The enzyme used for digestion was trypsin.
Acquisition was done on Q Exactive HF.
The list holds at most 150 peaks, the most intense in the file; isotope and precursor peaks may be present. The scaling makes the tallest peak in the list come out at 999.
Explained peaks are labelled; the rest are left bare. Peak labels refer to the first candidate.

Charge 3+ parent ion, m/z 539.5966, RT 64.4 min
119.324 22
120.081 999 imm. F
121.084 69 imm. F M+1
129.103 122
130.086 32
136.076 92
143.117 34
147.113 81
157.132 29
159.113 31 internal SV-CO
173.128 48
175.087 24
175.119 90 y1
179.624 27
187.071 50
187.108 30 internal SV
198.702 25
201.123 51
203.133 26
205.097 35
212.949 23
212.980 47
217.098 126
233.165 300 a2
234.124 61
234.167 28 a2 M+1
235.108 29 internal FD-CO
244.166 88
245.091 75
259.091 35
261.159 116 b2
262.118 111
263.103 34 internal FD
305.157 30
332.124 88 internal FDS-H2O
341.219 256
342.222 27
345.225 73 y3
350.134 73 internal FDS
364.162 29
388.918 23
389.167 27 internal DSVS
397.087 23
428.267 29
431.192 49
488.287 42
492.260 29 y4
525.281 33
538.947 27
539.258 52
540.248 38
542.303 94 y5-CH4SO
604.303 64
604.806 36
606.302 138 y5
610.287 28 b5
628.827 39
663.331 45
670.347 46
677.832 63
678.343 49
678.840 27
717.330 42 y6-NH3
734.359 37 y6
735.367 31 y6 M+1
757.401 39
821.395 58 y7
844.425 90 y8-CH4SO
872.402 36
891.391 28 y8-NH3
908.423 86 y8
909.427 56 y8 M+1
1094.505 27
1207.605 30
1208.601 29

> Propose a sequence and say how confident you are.
FLFDSVSSQNM[+15.9949]GLR [0.99]

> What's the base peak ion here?
m/z 120.081 is labelled imm. F, which refers to the immonium ion of phenylalanine.